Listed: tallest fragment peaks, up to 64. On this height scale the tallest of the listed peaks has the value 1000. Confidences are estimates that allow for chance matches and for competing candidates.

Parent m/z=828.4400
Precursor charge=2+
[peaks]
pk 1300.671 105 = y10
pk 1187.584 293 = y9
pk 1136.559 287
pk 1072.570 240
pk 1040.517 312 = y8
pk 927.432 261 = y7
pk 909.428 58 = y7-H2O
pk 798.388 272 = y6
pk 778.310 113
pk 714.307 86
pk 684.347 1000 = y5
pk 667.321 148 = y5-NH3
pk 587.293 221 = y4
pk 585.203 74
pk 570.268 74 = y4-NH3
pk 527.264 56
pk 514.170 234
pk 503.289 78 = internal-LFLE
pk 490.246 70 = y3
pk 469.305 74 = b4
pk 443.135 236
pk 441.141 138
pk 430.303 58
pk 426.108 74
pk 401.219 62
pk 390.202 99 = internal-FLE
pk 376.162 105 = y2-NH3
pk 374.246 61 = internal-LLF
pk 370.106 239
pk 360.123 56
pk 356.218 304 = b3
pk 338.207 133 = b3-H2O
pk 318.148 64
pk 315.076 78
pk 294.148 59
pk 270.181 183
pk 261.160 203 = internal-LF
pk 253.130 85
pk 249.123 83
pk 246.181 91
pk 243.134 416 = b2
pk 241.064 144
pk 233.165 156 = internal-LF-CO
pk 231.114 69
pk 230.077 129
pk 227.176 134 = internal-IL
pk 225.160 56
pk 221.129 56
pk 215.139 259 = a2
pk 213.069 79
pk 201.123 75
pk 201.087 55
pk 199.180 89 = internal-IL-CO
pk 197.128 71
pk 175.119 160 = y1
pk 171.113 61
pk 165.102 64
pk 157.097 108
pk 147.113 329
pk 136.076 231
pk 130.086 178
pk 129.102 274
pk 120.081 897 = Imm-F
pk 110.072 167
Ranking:
1. EILLFLENPPPW(diox)R: 0.90
Monoisotopic mass: 1654.8719 Da; Backbone bonds with an ion: 10 of 12

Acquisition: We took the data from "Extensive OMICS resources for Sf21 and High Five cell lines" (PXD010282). Species listed for the study: Spodoptera frugiperda and Trichoplusia ni. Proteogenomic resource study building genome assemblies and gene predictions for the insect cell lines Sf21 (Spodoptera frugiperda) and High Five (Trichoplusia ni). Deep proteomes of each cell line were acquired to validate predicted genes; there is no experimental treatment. Sample conditions: strain: Sf21; material: cells; extract: tryptic peptides, high pH reversed-phase prefractionated; method: MaxQuant Andromeda peak list, HCD FTMS. Digestion enzyme: trypsin. Processing: isotope clusters collapsed and converted to charge 1; other peaks left as measured.